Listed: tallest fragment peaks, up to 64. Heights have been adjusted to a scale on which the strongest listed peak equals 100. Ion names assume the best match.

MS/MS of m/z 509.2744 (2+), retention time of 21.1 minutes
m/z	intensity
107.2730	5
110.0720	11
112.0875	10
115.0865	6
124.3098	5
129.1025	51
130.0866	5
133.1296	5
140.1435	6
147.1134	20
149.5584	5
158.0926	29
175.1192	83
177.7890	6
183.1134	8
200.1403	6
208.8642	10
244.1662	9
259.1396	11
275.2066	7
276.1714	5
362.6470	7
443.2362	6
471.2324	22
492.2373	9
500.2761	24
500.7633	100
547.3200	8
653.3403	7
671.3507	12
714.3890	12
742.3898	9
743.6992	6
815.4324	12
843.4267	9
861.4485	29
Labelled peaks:
y1 +R 175.12
y2 +T 276.17
y5 +LSA 547.32
y8 +GQE 861.45
b4 471.23
b6 +LS 671.35
b7 +A 742.39
b8 +T 843.43
y1-NH3 158.09
y2-NH3 259.14
b6-H2O 653.34
a4 443.24
a7 714.39
p-H2O^2 500.28
p-NH3^2 500.76
imm R-NH3 112.09
Leading candidate: RGQELSATR (secure)
Modified residues: none
Formula: C40H72N16O15
Monoisotopic mass: 1016.5363 Da
Mass error: -2.0 ppm
Intensity explained: 66%
Protein: Supervillin (SVIL, O95425)
Location: 207-215
Protein's organism: Homo sapiens
Precursor neutral mass: 1016.534 Da
Order not shown by the fragments: G2-E4, L5-S6

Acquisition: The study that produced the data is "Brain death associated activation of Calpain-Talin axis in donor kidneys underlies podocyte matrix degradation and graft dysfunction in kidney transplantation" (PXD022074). Source species: Homo sapiens. Experimental condition: run type: fraction series; material: kidney cortex biopsy, pooled; fraction: gel slice 05. Proteolysis was carried out with trypsin. Instrument for these spectra: Q Exactive HF.